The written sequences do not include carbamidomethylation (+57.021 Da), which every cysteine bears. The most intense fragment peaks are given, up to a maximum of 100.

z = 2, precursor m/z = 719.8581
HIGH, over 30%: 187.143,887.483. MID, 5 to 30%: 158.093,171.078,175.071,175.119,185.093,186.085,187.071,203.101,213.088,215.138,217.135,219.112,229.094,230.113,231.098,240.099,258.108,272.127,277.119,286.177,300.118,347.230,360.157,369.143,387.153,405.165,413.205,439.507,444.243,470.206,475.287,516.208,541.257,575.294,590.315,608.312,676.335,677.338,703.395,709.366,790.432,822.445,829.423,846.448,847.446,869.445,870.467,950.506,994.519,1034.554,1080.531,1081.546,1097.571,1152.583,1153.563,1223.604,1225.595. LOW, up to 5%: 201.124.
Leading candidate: SSTEFPSLDQSLK
Probability correct: 99%
Calculated mass: 1437.6987 Da
Explained intensity: 36%
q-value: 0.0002
Taxon: Cupriavidus metallidurans
Stretches of unproven order: T3-E4, S11-K13
Fragment annotation: 887.483 (y8), 258.108 (b3-18), 1034.554 (y9), 790.432 (y7), 444.243 (y8(2+)), 387.153 (b4-18), 475.287 (y4), 590.315 (y5), 413.205 (int PSLD), 676.335 (y12(2+)), 703.395 (y6), 870.467 (y8-17), 347.230 (y3), 175.071 (b2), 405.165 (b4)
Likely also present: NNDFQLTAGASFR (2+), giving 175.119 (y1), 229.094 (b2), 608.312 (y6), 709.366 (y7), 822.445 (y8), 950.506 (y9), 1097.571 (y10)

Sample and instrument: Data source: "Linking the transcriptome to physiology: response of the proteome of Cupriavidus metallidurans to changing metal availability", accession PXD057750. Sample: Cupriavidus metallidurans CH34. Recorded for this sample: medium: Tris-buffered mineral salt medium with sodium gluconate. Proteins were subjected to digestion with trypsin. Spectra from Orbitrap Exploris 480, fragmentation method HCD.